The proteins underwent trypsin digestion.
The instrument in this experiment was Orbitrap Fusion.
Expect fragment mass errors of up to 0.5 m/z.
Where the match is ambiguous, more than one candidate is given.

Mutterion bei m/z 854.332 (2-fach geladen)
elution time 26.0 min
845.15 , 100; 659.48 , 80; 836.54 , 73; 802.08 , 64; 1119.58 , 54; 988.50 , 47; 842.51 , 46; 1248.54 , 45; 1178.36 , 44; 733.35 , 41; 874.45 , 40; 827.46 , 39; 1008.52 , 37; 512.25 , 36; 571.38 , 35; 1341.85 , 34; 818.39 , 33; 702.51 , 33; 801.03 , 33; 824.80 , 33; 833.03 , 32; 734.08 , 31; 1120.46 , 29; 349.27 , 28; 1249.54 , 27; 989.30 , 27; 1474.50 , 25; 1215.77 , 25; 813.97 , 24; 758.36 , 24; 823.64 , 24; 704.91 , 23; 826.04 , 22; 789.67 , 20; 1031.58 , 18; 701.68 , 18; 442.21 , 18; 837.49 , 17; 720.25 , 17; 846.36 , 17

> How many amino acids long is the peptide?
It has 14 residues.

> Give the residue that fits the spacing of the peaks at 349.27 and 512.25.
That is a gap of 162.98, so it matches tyrosine (Y) (residue mass 163.06).

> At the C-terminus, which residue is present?
Lysine (K).

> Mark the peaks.
349.27 [y3]; 442.21 [b4-18]; 512.25 [y4]; 571.38 [b5-18]; 659.48 [y5]; 704.91 [y11(2+)]; 720.25 [b6]; 733.35 [y12(2+)]; 758.36 [y6]; 845.15 [parent-18(2+)]; 988.50 [y8]; 989.30 [y8 isotope]; 1031.58 [b9-18]; 1119.58 [y9]; 1120.46 [y9 isotope]; 1248.54 [y10]; 1249.54 [y10 isotope]; 1474.50 [b12]

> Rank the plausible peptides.
ELGC(+57.02)EMDDVM(+15.99)YDSK
Estimated probability: 99%
Runners-up: none

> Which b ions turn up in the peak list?
b6 and b12.